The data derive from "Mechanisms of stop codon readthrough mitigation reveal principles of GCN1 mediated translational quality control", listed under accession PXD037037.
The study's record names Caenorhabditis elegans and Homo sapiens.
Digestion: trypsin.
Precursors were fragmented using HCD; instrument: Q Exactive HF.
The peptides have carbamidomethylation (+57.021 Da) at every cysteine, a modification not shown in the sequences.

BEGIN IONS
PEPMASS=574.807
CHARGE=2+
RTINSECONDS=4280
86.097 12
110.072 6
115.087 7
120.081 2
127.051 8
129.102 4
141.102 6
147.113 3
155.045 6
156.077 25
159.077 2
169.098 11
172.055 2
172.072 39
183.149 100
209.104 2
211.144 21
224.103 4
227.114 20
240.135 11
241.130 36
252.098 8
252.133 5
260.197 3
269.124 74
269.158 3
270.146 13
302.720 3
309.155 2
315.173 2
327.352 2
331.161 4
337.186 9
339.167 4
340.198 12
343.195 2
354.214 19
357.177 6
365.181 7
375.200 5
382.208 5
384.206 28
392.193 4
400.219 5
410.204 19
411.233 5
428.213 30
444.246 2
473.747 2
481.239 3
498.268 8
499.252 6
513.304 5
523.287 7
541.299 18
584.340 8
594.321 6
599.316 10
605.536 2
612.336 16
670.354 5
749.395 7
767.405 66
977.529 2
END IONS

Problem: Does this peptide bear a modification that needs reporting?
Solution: No modifications to list.

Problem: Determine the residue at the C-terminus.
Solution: Histidine (H).

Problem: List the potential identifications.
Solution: GNPIPATSAIAH
Chance of being right: 99%
Not ruled out: none

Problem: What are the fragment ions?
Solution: 86.10: imm(L/I); 110.07: imm(H); 141.10: int. PA-CO; 155.05: b(2)-NH3; 156.08: y(1); 159.08: int. SA; 169.10: int. PA; 172.07: b(2); 183.15: int. PI-CO; 209.10: y(2)-H2O; 211.14: int. PI; 227.11: y(2); 241.13: a(3); 252.10: b(3)-NH3; 252.13: int. PAT-H2O; 269.12: b(3); 270.15: int. PAT; 331.16: int. ATSA; 340.20: y(3); 343.20: int. SAIA; 354.21: a(4); 357.18: int. PATS; 365.18: b(4)-NH3; 375.20: y(8)-H2O^2; 382.21: b(4); 384.21: y(8)^2; 411.23: y(4); 428.21: int. PATSA; 498.27: y(5); 541.30: int. PATSAI; 599.32: y(6); 670.35: y(7); 749.40: y(8)-H2O; 767.41: y(8)